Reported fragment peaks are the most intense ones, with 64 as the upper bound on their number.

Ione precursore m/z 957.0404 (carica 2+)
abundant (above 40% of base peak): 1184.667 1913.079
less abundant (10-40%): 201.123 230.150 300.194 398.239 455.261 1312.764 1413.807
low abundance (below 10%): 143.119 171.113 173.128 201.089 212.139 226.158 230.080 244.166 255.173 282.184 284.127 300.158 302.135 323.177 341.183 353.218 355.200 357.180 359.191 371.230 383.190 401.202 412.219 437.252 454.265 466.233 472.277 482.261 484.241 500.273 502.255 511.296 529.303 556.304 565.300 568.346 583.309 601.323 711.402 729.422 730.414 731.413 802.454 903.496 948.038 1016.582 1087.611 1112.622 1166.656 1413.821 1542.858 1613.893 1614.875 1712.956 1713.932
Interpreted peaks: 244.166 -> y2, 398.239 -> y4, 455.261 -> y5, 568.346 -> y6, 731.413 -> y7, 802.454 -> y8, 903.496 -> y9, 1016.582 -> y10, 1087.611 -> y11, 1184.667 -> y12, 1312.764 -> y13, 1413.807 -> y14, 1542.858 -> y15, 1613.893 -> y16, 1712.956 -> y17, 201.123 -> b2, 300.194 -> b3, 371.230 -> b4, 500.273 -> b5, 601.323 -> b6, 729.422 -> b7, 226.158 -> y2-H2O, 1166.656 -> y12-H2O, 282.184 -> b3-H2O, 353.218 -> b4-H2O, 482.261 -> b5-H2O, 583.309 -> b6-H2O, 711.402 -> b7-H2O, 173.128 -> a2, 472.277 -> a5, 948.038 -> parent-H2O++, 1913.079 -> parent, 143.119 -> int VA-CO, 171.113 -> int VA, 201.089 -> int AE, 212.139 -> int TK-H2O, 230.150 -> int TK, 284.127 -> int AET-H2O, 300.158 -> int VAE, 302.135 -> int AET, 341.183 -> int ETK-H2O, 359.191 -> int ETK, 401.202 -> int VAET, 454.265 -> int PALTA
Proposed sequence: TVVAETKPALTAYLGPGPK - 0.99
Mods: none
Molecular formula: C88H145N21O26
Theoretical neutral mass: 1912.0670 Da
Mass error: -0.4 ppm
Intensity explained: 91%
Backbone bonds with an ion: 15 of 18
Precursor neutral mass: 1912.066 Da

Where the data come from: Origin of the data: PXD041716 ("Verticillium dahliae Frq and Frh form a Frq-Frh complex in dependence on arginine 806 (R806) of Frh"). Species sampled: Verticillium dahliae JR2. Conditions of this sample: strain: JR2; material: mycelium; medium: simulated xylem medium; time: 2 days; extract: GFP pull-down eluate. Cleaved with trypsin. The instrument in this experiment was Q Exactive HF. Processing: isotope clusters collapsed and converted to charge 1; other peaks left as measured.